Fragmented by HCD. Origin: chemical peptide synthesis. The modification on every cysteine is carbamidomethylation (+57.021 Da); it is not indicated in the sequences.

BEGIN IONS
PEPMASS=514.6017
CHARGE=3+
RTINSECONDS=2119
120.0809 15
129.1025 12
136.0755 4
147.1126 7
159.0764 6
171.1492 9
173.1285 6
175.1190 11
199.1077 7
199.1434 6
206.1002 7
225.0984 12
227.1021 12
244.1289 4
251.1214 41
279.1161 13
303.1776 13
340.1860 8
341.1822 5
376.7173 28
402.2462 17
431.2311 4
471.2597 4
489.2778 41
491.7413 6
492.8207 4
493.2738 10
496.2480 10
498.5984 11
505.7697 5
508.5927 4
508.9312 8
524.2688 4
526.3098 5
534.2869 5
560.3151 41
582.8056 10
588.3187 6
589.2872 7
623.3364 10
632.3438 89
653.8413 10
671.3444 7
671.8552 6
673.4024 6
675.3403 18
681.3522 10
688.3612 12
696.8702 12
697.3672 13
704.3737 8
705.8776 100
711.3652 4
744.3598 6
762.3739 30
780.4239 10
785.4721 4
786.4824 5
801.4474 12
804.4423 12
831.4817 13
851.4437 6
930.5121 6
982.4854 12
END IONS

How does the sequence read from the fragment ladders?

Charge 3+ and m/z 514.6017 put the neutral mass of the precursor at 1540.783 Da.

y ladder (C-terminus first), start = water + proton (19.018):
y1 175.1190: +156.1012 = R
y2 303.1776: +128.0586 = Q
y3 402.2462: +99.0686 = V
y4 489.2778: +87.0316 = S
y5 560.3151: +71.0373 = A
y6 675.3403: +115.0252 = D
y7 762.3739: +87.0336 = S
Remaining mass between the last y ion and MH+: 779.42 = a stretch of undetermined residues

b series, N-terminal end first, starting from the mass of a proton (1.007):
b2 279.1161: +278.1088 = a gap, perhaps D + Y, or F + M
b4 534.2869: +255.1708 = a gap, perhaps R + V
b5 681.3522: +147.0653 = F
b6 780.4239: +99.0717 = V
b8 982.4854: +202.0615 = a gap, perhaps A + M, or D + S

That gives [278.1088][255.1708]FVSDASVQR; these steps do not settle the rest.

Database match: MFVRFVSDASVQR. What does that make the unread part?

- MF: calculated 278.109, observed 278.1088
- VR: calculated 255.170, observed 255.1708
The peptide's calculated mass is 1540.782 Da.

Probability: 0.99
Interpreted peaks:
immonium F: 120.0809
int. AS: 159.0764
y1: 175.1190
a2: 251.1214
b2: 279.1161
y2: 303.1776
b5(2+): 341.1822
y3: 402.2462
y4: 489.2778
b8(2+): 491.7413
y9-NH3(2+): 496.2480
precursor-H2O(3+): 508.5927
precursor-NH3(3+): 508.9312
b4: 534.2869
y5: 560.3151
y10(2+): 582.8056
y11-H2O(2+): 623.3364
y11(2+): 632.3438
y6: 675.3403
b5: 681.3522
y12-H2O(2+): 696.8702
y12-NH3(2+): 697.3672
y12(2+): 705.8776
y7-H2O: 744.3598
y7: 762.3739
b6: 780.4239
b8: 982.4854